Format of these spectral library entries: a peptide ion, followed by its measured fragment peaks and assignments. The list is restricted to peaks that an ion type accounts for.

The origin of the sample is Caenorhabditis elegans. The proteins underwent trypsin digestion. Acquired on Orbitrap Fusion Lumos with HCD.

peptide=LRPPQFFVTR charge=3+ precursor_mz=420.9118
* [120.081,100] [immonium F]
* [175.119,49] [y1]
* [253.167,59] [b2-NH3]
* [259.141,20] [y2-NH3]
* [270.194,28] [b2]
* [276.169,30] [y2]
* [367.247,29] [b3]
* [375.237,56] [y3]
* [522.307,67] [y4]
* [564.364,14] [a5]
* [592.360,41] [b5]
* [669.374,72] [y5]
* [711.432,16] [a6]
* [739.428,14] [b6]
Assignment confidence: 99%